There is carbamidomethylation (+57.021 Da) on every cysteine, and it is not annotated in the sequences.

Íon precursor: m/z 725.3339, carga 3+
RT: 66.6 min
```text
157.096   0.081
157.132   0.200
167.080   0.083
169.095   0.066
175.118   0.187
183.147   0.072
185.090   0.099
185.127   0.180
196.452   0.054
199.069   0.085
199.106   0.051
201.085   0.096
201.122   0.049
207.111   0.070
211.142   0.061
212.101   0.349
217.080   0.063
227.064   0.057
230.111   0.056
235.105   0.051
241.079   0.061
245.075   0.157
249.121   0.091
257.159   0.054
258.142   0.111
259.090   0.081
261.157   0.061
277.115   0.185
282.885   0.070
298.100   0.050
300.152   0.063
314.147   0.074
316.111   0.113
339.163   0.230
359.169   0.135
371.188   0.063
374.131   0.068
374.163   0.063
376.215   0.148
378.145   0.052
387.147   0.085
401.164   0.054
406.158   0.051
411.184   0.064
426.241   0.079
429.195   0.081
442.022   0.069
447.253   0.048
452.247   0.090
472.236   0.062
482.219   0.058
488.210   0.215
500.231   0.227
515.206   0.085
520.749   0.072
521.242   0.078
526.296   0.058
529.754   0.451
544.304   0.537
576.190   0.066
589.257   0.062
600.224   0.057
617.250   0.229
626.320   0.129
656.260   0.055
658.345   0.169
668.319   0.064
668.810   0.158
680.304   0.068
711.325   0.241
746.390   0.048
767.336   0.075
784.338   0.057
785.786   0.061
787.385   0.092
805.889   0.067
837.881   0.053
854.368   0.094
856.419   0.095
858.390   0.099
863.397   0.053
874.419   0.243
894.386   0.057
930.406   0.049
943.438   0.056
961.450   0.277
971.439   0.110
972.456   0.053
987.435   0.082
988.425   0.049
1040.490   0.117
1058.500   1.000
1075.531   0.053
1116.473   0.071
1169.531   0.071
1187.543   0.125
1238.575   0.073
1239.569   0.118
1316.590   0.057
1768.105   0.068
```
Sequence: LAEDAPNFEEPSSENPATQK, probability 99%
PTMs: none
Theoretical neutral mass: 2172.9811 Da
Intensity explained: 70%
Bonds covered: 14 of 19
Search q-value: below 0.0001
Protein: Eukaryotic translation initiation factor 4 gamma 2 (EIF4G2, A0A671XJ53)
Organism: Sparus aurata
Measured neutral mass: 2172.980 Da
Labelled peaks: 157.096: internal-PS-CO; 157.132: a2; 167.080: internal-PS-H2O; 169.095: internal-AP; 185.090: internal-PS; 185.127: b2; 199.069: internal-SE-H2O; 201.085: internal-AE; 212.101: internal-PN; 217.080: internal-SE; 227.064: internal-ED-H2O; 230.111: internal-TQ; 241.079: internal-EE-H2O; 245.075: internal-ED; 249.121: internal-FE-CO; 257.159: y2-H2O; 258.142: y2-NH3; 259.090: internal-EE; 277.115: internal-FE; 298.100: internal-AED-H2O; 316.111: internal-AED; 359.169: internal-PNF; 376.215: y3; 387.147: internal-AEDA; 401.164: internal-EPSS; 406.158: internal-FEE; 411.184: b4-H2O; 429.195: b4; 447.253: y4; 472.236: a5; 482.219: b5-H2O; 488.210: internal-PNFE; 500.231: b5; 515.206: internal-PSSEN; 520.749: y10-H2O++; 521.242: y10-NH3++; 526.296: y5-H2O; 529.754: y10++; 544.304: y5; 617.250: internal-PNFEE; 658.345: y6; 711.325: b7; 787.385: y7; 837.881: y15++; 858.390: b8; 874.419: y8; 943.438: y9-H2O; 961.450: y9; 987.435: b9; 1040.490: y10-H2O; 1058.500: y10; 1116.473: b10; 1169.531: y11-H2O; 1187.543: y11; 1316.590: y12

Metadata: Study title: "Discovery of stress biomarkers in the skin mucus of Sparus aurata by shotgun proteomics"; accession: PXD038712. Sample: Sparus aurata. Sample conditions: material: skin mucus; treatment: repeated net-handling. The peptides result from digestion with trypsin. Mass spectrometer used: Q Exactive.